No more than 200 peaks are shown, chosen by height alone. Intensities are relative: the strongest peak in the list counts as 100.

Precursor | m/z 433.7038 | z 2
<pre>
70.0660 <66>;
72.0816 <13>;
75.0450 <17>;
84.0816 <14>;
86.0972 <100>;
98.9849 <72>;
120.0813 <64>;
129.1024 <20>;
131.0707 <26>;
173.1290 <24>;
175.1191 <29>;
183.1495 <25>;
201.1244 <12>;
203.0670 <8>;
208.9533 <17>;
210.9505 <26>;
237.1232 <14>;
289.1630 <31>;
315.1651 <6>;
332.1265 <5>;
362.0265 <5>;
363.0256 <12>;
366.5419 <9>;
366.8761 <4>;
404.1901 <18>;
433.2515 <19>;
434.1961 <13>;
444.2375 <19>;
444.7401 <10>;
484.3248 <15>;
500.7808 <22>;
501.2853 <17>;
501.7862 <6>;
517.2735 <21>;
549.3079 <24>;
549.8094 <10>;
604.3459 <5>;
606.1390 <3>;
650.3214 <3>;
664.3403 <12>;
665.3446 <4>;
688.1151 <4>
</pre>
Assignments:
  175.1191 y(1)
  289.1630 y(2)
  404.1901 y(3)
  517.2735 y(4)
  664.3403 y(5)
  203.0670 b(2)
  332.1265 b(3)-H2O
  86.0972 imm L/I
  120.0813 imm F
  665.3446 y(5) isotope
Putative peptide: DSFLDNR
Assignment confidence: 0.99
Alternatives: none close
Molecular formula: C36H55N11O14
Precursor error: +0.1 ppm
Intensity explained: 35%
Bonds covered: 5 of 6
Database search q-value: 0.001
From protein: Pv-fam-g protein (PF3D7_1455300, Q8IKS5)
Taxon: Plasmodium falciparum
Observed mass: 865.393 Da
Order taken from the database: D1-S2

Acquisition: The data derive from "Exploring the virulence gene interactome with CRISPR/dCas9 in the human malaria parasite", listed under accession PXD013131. Source organism: Plasmodium falciparum 3D7. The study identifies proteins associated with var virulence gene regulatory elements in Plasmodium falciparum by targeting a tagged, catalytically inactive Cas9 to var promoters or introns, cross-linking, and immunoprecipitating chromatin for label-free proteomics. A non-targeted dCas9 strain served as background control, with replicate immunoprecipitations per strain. Enzyme used for proteolysis: trypsin. Acquisition: HCD on Q Exactive HF-X.